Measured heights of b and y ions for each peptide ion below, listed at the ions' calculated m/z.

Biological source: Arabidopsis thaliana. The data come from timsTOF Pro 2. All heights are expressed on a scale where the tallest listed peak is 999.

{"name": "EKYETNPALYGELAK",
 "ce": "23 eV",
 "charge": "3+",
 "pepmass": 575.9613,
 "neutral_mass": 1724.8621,
 "masses": [383.174, 421.208, 431.701, 460.277, 467.219, 481.271, 517.298, 523.761, 538.293, 550.251, 633.804, 680.361, 765.341, 790.386, 793.445, 864.483, 933.431, 961.535, 1046.515],
 "heights": [481, 139, 135, 45, 263, 496, 466, 631, 575, 436, 470, 623, 428, 297, 999, 229, 631, 173, 233],
 "ion": ["b(6)^2", "b(3)", "b(7)^2", "y(4)", "b(8)^2", "y(9)^2", "y(5)", "b(9)^2", "y(10)^2", "b(4)", "b(11)^2", "y(6)", "b(6)", "b(14)^2", "y(7)", "y(8)", "b(8)", "y(9)", "b(9)"]}

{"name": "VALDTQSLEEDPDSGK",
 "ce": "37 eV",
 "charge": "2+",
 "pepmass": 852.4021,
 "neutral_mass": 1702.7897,
 "masses": [284.197, 500.271, 503.246, 618.273, 628.330, 747.316, 828.446, 876.358, 957.489, 989.442, 1076.474, 1305.580, 1420.607],
 "heights": [739, 869, 999, 608, 330, 704, 504, 417, 938, 782, 426, 191, 634],
 "ion": ["b(3)", "b(5)", "y(5)", "y(6)", "b(6)", "y(7)", "b(8)", "y(8)", "b(9)", "y(9)", "y(10)", "y(12)", "y(13)"]}

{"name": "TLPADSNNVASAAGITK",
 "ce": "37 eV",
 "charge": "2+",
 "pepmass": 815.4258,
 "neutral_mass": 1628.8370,
 "masses": [248.160, 418.266, 489.303, 718.409, 912.442, 931.521, 1415.713],
 "heights": [999, 595, 687, 779, 71, 545, 559],
 "ion": ["y(2)", "y(4)", "y(5)", "y(8)", "b(9)", "y(10)", "y(15)"]}

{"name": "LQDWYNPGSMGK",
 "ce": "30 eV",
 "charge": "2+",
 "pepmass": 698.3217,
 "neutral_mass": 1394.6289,
 "masses": [357.177, 543.256, 576.281, 690.324, 820.362, 853.387, 1039.467, 1154.494],
 "heights": [741, 669, 443, 854, 628, 451, 910, 999],
 "ion": ["b(3)", "b(4)", "y(6)", "y(7)", "b(6)", "y(8)", "y(9)", "y(10)"]}

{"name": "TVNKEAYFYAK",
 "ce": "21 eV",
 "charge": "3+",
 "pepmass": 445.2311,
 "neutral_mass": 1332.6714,
 "masses": [322.174, 528.282, 558.772, 567.285, 616.819, 643.341, 691.345, 762.382, 891.425],
 "heights": [45, 704, 315, 639, 999, 415, 150, 370, 639],
 "ion": ["b(6)^2", "y(4)", "b(9)^2", "y(9)^2", "y(10)^2", "b(6)", "y(5)", "y(6)", "y(7)"]}

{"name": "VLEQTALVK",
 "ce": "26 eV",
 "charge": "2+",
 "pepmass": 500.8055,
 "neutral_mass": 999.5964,
 "masses": [430.302, 531.350, 659.409, 788.451, 901.535],
 "heights": [859, 789, 789, 999, 240],
 "ion": ["y(4)", "y(5)", "y(6)", "y(7)", "y(8)"]}

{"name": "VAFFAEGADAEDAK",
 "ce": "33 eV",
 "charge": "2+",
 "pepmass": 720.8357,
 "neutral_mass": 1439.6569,
 "masses": [318.181, 648.284, 719.321, 722.351, 776.342, 905.385, 1123.490],
 "heights": [369, 528, 280, 999, 293, 827, 375],
 "ion": ["b(3)", "y(6)", "y(7)", "b(7)", "y(8)", "y(9)", "y(11)"]}

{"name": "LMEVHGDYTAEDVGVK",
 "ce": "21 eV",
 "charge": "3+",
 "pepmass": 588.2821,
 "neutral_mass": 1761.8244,
 "masses": [517.298, 645.802, 646.341, 695.336, 717.378, 759.857, 825.377, 1046.461],
 "heights": [406, 749, 699, 861, 524, 537, 999, 425],
 "ion": ["y(5)", "y(12)^2", "y(6)", "y(13)^2", "y(7)", "y(14)^2", "y(15)^2", "b(9)"]}

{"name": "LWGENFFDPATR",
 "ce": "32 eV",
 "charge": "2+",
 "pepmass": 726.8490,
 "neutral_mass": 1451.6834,
 "masses": [276.167, 300.171, 444.257, 486.235, 559.283, 600.278, 706.352, 747.346, 853.420, 967.463, 1009.441, 1153.527, 1177.531, 1278.579],
 "heights": [648, 454, 859, 389, 767, 464, 524, 578, 999, 281, 389, 804, 232, 184],
 "ion": ["y(2)", "b(2)", "y(4)", "b(4)", "y(5)", "b(5)", "y(6)", "b(6)", "y(7)", "y(8)", "b(8)", "y(10)", "b(10)", "b(11)"]}

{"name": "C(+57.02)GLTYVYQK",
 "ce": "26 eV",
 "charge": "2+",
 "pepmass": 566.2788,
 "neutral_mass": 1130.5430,
 "masses": [438.235, 537.303, 694.323, 700.366, 801.414, 914.498, 971.520],
 "heights": [596, 759, 999, 867, 775, 829, 209],
 "ion": ["y(3)", "y(4)", "b(6)", "y(5)", "y(6)", "y(7)", "y(8)"]}